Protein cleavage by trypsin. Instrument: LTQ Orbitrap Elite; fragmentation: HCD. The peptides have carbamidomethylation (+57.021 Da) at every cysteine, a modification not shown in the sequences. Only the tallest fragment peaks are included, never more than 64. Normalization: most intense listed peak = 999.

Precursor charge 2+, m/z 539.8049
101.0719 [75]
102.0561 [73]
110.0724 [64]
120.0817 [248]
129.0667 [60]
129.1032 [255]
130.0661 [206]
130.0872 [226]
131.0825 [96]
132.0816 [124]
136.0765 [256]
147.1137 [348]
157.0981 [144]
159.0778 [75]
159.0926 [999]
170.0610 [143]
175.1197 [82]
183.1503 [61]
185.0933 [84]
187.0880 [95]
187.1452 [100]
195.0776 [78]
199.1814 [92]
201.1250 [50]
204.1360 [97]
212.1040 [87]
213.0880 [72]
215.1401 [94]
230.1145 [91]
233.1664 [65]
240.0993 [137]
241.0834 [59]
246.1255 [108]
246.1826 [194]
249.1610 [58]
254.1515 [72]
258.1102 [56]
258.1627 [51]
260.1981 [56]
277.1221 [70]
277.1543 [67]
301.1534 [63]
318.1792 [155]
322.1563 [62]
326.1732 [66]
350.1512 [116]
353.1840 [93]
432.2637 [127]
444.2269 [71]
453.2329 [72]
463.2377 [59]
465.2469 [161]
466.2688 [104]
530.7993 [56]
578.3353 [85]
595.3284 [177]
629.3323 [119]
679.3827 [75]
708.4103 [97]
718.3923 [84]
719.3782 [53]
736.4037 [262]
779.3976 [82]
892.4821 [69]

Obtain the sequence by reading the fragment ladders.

The precursor at m/z 539.8049, charge 2+, has a neutral mass of 1077.595 Da.

y ladder, read from the C-terminal end, beginning with water plus a proton (19.018):
y1 147.1137: +128.0959 = K
y2 246.1826: +99.0689 = V
y3 432.2637: +186.0811 = W
y4 595.3284: +163.0647 = Y
y5 708.4103: +113.0819 = L/I
MH+ exceeds the last y ion by 370.19, corresponding to a gap, left open

That gives (370.19 Da)LYWVK; these steps do not settle the rest. Mass does not tell L from I, so L stands for either.

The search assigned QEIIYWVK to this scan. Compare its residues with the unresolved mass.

370.19 Da is QEI, whose residues add up to 370.185.
Calculated mass 1077.586 Da; observed 1077.595 Da.

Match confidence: 99%
Fragment ions:
101.0719 → a1
102.0561 → Imm-E
129.1032 → y1-H2O
130.0872 → y1-NH3
136.0765 → Imm-Y
147.1137 → y1
159.0926 → Imm-W
230.1145 → a2
240.0993 → b2-H2O
241.0834 → b2-NH3
246.1826 → y2
249.1610 → int IY-CO
258.1102 → b2
277.1543 → int IY
322.1563 → int YW-CO
350.1512 → int YW
353.1840 → b3-H2O
432.2637 → y3
463.2377 → int IYW
466.2688 → b4-H2O
530.7993 → precursor-H2O++
595.3284 → y4
629.3323 → b5-H2O
708.4103 → y5